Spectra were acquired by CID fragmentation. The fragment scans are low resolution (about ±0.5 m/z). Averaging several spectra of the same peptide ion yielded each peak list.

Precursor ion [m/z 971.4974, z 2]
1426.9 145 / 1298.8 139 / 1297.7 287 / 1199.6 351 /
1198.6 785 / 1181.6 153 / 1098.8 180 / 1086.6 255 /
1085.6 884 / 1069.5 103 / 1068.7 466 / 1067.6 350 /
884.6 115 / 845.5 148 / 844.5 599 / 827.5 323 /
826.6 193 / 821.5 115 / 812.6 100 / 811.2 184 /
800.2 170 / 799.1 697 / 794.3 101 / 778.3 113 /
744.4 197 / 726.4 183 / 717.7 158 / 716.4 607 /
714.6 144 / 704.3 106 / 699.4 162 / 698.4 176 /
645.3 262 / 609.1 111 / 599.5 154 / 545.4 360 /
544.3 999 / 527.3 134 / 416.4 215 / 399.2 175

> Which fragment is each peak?
y3 = 416.4, y4 = 544.3, y6 = 716.4, y7 = 844.5, y9 = 1085.6, y10 = 1198.6, y11 = 1297.7, y12 = 1426.9, y14++ = 799.1, b6 = 645.3, b7 = 744.4, y3-NH3 = 399.2, y4-NH3 = 527.3, y6-H2O = 698.4, y7-H2O = 826.6, y7-NH3 = 827.5, y10-NH3 = 1181.6, b7-H2O = 726.4, y4 13C = 545.4, y7 13C = 845.5, y9 13C = 1086.6, y10 13C = 1199.6, y11 13C = 1298.8

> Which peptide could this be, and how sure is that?
DDDLGEVIQLQGDQRIK
Confidence: very high, 99%

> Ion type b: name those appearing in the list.
b6 and b7.